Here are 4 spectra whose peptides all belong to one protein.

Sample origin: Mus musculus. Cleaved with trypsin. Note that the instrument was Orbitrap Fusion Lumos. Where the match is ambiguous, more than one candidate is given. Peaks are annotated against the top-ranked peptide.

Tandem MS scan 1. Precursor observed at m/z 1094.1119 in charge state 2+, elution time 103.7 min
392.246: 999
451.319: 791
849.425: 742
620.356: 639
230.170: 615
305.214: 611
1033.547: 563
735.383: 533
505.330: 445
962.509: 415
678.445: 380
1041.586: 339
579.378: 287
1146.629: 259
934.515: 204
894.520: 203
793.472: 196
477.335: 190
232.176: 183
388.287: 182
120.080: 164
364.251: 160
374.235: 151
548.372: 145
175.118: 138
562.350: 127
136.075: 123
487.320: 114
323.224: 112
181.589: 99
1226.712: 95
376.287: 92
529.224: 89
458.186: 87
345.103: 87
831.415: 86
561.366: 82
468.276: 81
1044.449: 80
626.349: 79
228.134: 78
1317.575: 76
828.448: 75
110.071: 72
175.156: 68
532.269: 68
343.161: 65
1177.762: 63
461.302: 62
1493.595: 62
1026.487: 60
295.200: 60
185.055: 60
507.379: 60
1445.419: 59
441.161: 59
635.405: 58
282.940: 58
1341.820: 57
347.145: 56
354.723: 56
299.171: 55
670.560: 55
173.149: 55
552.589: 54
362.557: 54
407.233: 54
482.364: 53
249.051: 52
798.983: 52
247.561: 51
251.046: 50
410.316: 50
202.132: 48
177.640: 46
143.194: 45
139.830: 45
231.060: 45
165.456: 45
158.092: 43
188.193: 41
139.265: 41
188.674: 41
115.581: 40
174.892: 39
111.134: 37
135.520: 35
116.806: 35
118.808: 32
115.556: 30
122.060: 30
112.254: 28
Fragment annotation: [(451.319, "y1 +K[TMTpro]"), (579.378, "y2 +Q"), (678.445, "y3 +V"), (793.472, "y4 +D"), (894.520, "y5 +T"), (1041.586, "y6 +F"), (392.246, "b1 +[TMTpro]-S"), (505.330, "b2 +I"), (620.356, "b3 +N[Deamidated]"), (735.383, "b4 +D"), (849.425, "b5 +N"), (962.509, "b6 +I"), (1033.547, "b7 +A"), (1146.629, "b8 +I"), (561.366, "y2-H2O"), (562.350, "y2-NH3"), (487.320, "b2-H2O"), (831.415, "b5-H2O"), (364.251, "a1"), (477.335, "a2"), (934.515, "a6"), (228.134, "internal NI"), (231.060, "internal N[Deamidated]D"), (299.171, "internal NIA"), (343.161, "internal DNI"), (345.103, "internal N[Deamidated]DN"), (458.186, "internal IN[Deamidated]DN"), (120.080, "imm. F"), (305.214, "cleaved tag")]
Sequence: [TMTpro]-SIN[Deamidated]DNIAIFTDVQK[TMTpro]
Posterior probability: 0.99

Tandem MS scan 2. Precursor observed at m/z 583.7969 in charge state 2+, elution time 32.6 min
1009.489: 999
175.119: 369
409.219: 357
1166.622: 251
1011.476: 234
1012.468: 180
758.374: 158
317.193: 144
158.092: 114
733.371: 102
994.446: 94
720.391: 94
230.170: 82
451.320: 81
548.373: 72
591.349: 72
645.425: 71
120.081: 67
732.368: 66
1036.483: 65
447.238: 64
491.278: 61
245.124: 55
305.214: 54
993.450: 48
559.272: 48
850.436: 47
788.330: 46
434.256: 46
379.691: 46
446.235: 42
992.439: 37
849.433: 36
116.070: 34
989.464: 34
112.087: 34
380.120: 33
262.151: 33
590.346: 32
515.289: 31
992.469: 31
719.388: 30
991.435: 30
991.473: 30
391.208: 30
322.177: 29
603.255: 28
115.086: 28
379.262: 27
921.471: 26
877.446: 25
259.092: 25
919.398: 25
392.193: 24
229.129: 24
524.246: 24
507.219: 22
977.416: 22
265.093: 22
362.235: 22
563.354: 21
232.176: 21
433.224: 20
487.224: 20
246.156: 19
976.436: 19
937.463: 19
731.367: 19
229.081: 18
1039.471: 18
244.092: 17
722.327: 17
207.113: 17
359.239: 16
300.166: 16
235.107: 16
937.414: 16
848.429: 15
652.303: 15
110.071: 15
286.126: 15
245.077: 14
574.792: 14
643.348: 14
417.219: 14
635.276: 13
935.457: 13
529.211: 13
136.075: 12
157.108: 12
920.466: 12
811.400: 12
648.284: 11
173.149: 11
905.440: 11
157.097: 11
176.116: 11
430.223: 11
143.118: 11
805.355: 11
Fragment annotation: [(175.119, "y1 +R"), (262.151, "y2 +S"), (409.219, "y3 +F"), (524.246, "y4 +D"), (652.303, "y5 +Q"), (805.355, "y6 +H[Oxidation]"), (362.235, "b1 +[TMTpro]-G"), (515.289, "b2 +H[Oxidation]"), (643.348, "b3 +Q"), (758.374, "b4 +D"), (379.691, "b4++"), (905.440, "b5 +F"), (992.469, "b6 +S"), (157.108, "y1-H2O"), (158.092, "y1-NH3"), (245.124, "y2-NH3"), (391.208, "y3-H2O"), (392.193, "y3-NH3"), (507.219, "y4-NH3"), (635.276, "y5-NH3"), (788.330, "y6-NH3"), (877.446, "a5"), (574.792, "precursor-H2O++"), (110.071, "imm. H"), (112.087, "imm. R-NH3"), (120.081, "imm. F"), (305.214, "cleaved tag")]
Sequence: [TMTpro]-GH[Oxidation]QDFSR
Posterior probability: 0.90

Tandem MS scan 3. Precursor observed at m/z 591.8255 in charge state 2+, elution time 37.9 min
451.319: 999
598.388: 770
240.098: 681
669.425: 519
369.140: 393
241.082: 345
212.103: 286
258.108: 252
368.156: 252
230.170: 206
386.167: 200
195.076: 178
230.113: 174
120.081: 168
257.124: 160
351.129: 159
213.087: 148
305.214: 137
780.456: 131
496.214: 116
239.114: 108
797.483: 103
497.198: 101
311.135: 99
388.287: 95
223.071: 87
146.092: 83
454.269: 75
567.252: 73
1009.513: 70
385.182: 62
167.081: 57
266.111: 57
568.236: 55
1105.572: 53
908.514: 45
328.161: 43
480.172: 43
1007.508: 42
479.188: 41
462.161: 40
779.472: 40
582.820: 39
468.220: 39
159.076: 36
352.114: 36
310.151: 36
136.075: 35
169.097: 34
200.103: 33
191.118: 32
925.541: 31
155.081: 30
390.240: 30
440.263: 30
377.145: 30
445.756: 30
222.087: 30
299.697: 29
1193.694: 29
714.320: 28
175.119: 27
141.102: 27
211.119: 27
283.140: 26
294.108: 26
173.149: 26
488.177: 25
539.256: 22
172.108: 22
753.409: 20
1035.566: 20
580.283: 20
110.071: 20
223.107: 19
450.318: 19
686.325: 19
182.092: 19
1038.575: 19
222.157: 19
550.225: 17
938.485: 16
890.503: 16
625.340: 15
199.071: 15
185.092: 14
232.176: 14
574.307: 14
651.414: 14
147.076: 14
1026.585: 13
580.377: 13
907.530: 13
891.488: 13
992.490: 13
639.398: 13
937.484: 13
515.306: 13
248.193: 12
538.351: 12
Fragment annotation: [(451.319, "y1 +K[TMTpro]"), (598.388, "y2 +F"), (669.425, "y3 +A"), (797.483, "y4 +Q"), (925.541, "y5 +Q"), (258.108, "b2 +QE"), (386.167, "b3 +Q"), (580.377, "y2-H2O"), (651.414, "y3-H2O"), (779.472, "y4-H2O"), (780.456, "y4-NH3"), (908.514, "y5-NH3"), (240.098, "b2-H2O"), (241.082, "b2-NH3"), (368.156, "b3-H2O"), (369.140, "b3-NH3"), (496.214, "b4-H2O"), (497.198, "b4-NH3"), (567.252, "b5-H2O"), (568.236, "b5-NH3"), (714.320, "b6-H2O"), (230.113, "a2"), (582.820, "precursor-H2O++"), (172.108, "internal QA-CO"), (200.103, "internal QA"), (257.124, "internal QQ"), (328.161, "internal QQA"), (120.081, "imm. F"), (305.214, "cleaved tag")]
Sequence: QEQQAFK[TMTpro]
Posterior probability: 0.99

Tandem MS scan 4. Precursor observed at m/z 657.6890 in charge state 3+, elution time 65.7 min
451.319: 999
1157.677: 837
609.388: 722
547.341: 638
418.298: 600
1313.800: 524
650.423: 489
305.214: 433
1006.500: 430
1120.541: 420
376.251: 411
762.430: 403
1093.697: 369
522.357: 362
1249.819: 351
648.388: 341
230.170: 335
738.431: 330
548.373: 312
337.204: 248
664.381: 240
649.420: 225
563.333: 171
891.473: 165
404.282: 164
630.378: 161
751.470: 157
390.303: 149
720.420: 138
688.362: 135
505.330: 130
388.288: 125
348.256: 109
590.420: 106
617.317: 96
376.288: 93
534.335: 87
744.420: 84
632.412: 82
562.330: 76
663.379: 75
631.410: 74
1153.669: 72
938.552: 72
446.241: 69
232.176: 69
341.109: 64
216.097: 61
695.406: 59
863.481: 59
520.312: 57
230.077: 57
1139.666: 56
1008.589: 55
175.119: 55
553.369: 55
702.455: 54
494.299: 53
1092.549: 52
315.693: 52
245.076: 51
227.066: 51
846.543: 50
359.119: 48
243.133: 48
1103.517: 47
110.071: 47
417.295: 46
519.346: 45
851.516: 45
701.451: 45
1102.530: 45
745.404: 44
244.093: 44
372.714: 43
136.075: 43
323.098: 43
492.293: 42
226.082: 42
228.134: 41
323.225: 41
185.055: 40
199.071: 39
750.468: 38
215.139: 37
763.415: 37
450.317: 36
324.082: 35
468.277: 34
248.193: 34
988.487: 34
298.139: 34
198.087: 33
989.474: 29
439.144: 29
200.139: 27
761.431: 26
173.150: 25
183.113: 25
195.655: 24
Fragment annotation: [(451.319, "y1 +K[TMTpro]"), (522.357, "y2 +A"), (609.388, "y3 +S"), (738.431, "y4 +E"), (851.516, "y5 +L"), (418.298, "b1 +[TMTpro]-I"), (547.341, "b2 +E"), (648.388, "b3 +T"), (762.430, "b4 +N"), (891.473, "b5 +E"), (1006.500, "b6 +N[Deamidated]"), (1120.541, "b7 +N"), (505.330, "y2-NH3"), (720.420, "y4-H2O"), (630.378, "b3-H2O"), (744.420, "b4-H2O"), (745.404, "b4-NH3"), (988.487, "b6-H2O"), (989.474, "b6-NH3"), (1102.530, "b7-H2O"), (1103.517, "b7-NH3"), (390.303, "a1"), (519.346, "a2"), (863.481, "a5"), (1092.549, "a7"), (198.087, "internal TN-H2O"), (200.139, "internal NL-CO"), (215.139, "internal LE-CO"), (216.097, "internal TN"), (226.082, "internal NE-H2O"), (227.066, "internal EN[Deamidated]-H2O"), (228.134, "internal NL"), (230.077, "internal N[Deamidated]N"), (243.133, "internal LE"), (244.093, "internal NE"), (245.076, "internal EN[Deamidated]"), (341.109, "internal NEN[Deamidated]-H2O"), (359.119, "internal NEN[Deamidated]"), (305.214, "cleaved tag")]
Sequence: [TMTpro]-IETNEN[Deamidated]NLESAK[TMTpro]
Posterior probability: 0.99

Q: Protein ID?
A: Cytoskeleton-associated protein 4 (Ckap4, Q8BMK4).

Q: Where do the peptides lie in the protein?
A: GHQDFSR (119-125), SINDNIAIFTDVQK (226-239), QEQQAFK (313-319), IETNENNLESAK (540-551).

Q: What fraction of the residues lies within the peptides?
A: They cover 40 of 575 residues (7%).